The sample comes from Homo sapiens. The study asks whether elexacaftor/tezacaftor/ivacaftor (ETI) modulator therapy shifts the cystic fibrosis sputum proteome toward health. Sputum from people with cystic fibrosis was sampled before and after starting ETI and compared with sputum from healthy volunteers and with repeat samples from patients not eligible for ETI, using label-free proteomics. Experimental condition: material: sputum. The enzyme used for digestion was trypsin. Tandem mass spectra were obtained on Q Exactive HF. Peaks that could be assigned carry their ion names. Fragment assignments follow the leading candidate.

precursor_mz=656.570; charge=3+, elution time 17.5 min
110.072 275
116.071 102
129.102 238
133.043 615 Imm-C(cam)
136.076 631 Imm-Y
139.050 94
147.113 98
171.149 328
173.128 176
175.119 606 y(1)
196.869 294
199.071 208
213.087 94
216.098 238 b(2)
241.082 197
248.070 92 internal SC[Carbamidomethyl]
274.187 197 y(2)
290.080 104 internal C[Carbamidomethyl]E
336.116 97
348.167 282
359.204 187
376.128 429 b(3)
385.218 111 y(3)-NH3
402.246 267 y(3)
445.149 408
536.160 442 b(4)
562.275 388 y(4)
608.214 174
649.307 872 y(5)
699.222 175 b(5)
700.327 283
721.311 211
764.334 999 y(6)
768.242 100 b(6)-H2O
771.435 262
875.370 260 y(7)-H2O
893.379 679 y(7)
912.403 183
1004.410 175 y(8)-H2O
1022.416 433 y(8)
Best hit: [Carbamidomethyl]-TGC[Carbamidomethyl]C[Carbamidomethyl]YSC[Carbamidomethyl]EEDSC[Carbamidomethyl]QVR
Confidence in the match: 75%
Other possibilities: none close